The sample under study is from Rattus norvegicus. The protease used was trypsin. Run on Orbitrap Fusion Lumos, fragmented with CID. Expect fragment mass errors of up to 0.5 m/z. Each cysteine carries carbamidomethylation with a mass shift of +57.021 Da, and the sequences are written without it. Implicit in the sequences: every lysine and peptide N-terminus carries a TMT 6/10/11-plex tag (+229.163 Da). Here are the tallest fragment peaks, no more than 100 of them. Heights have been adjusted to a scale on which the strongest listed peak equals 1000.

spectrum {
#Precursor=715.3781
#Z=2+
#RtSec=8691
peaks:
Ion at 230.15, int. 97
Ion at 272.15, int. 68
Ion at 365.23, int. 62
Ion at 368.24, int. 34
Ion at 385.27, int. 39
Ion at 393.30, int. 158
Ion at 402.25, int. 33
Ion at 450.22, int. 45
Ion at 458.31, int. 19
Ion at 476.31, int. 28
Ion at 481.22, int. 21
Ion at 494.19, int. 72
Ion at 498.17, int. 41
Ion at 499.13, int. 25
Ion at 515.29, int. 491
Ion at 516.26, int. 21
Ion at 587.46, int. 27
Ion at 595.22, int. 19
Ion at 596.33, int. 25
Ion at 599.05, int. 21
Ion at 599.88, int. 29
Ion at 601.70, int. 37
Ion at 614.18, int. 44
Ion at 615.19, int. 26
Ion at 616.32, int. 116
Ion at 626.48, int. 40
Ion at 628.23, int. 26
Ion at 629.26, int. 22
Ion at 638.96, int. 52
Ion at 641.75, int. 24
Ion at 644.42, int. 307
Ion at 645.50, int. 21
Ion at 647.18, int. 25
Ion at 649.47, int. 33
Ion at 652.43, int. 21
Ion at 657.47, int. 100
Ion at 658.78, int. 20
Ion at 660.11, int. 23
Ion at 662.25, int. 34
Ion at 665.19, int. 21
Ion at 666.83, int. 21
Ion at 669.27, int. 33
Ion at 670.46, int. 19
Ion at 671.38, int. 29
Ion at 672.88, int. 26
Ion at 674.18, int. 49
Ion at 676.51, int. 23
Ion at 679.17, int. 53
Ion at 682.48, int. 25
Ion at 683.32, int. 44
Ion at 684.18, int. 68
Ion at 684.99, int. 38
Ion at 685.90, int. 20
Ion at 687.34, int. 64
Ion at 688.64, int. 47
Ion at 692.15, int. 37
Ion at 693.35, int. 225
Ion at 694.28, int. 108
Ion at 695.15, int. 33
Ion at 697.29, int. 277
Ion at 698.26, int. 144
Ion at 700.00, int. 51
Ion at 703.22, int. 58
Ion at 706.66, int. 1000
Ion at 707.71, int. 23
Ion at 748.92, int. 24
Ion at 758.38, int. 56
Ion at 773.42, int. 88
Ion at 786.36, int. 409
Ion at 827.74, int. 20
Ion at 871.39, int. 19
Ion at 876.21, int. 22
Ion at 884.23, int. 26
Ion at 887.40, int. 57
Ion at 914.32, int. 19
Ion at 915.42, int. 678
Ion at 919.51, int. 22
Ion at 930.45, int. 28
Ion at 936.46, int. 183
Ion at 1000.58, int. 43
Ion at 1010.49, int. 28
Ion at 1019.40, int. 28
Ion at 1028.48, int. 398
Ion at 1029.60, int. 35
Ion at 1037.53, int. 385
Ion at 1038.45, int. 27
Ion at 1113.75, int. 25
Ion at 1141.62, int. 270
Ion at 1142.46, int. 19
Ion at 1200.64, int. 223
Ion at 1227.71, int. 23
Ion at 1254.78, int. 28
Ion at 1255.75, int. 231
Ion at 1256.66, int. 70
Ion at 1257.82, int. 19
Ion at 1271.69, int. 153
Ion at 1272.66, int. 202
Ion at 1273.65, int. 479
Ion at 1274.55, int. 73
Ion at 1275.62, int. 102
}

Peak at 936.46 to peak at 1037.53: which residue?
Subtraction gives 101.07, which matches the residue mass of threonine (T) (101.05).

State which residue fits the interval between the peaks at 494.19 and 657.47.
They sit 163.28 apart, and that matches tyrosine (Y) (residue mass 163.06).

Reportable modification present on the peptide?
The answer is no.

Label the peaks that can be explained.
402.25 (y3 +LNR), 515.29 (y4 +L), 644.42 (y5 +E), 773.42 (y6 +E), 936.46 (y7 +Y), 1037.53 (y8 +T), 393.30 (b1 +Y), 494.19 (b2 +T), 657.47 (b3 +Y), 786.36 (b4 +E), 915.42 (b5 +E), 1028.48 (b6 +L), 1141.62 (b7 +L), 1255.75 (b8 +N), 272.15 (y2-NH3), 385.27 (y3-NH3), 919.51 (y7-NH3), 476.31 (b2-H2O), 1010.49 (b6-H2O), 365.23 (a1), 758.38 (a4), 887.40 (a5), 706.66 (precursor-H2O^2+), 516.26 (y4 M+1), 645.50 (y5 M+1), 1029.60 (b6 M+1), 1038.45 (y8 M+1), 1142.46 (b7 M+1), 1256.66 (b8 M+1)

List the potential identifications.
YTYEELLNR
P(correct): 99%